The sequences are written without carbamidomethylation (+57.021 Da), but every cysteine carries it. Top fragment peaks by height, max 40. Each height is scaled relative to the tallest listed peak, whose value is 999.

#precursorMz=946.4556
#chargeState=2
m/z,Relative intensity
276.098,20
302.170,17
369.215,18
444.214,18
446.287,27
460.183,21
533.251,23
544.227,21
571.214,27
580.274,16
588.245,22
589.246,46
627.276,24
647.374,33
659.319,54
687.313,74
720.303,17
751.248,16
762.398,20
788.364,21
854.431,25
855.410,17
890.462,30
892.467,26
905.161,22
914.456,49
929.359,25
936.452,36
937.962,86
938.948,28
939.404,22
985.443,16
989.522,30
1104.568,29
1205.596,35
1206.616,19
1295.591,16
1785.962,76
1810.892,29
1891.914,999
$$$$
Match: PSQM[+15.9949]QVTDVQDNSISVK
Reliability: 70%
Close rivals: P[+15.9949]SQMQVTDVQDNSISVK, 25%
The site of the modification is ambiguous.
From protein: Fibronectin (FN1, P02751) | Residues: 1636-1652 | Precursor neutral mass: 1890.897 Da
Ion assignments under the best match: 460.183 b4; 571.214 b5-NH3; 588.245 b5; 647.374 y6; 659.319 a6; 687.313 b6; 762.398 y7; 788.364 b7; 854.431 y15++; 890.462 y8; 914.456 precursor-CH4SO++; 937.962 precursor-NH3++; 985.443 b9-NH3; 989.522 y9; 1104.568 y10; 1205.596 y11; 1295.591 b12-CH4SO; 1891.914 precursor

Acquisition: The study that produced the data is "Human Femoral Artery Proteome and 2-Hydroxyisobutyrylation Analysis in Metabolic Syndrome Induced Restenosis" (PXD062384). The sample was obtained from Homo sapiens. Peptides were generated by digestion with trypsin. The instrument was timsTOF Pro. The peak lists were processed by MaxQuant, which moves fragments of known charge to their 1+ m/z.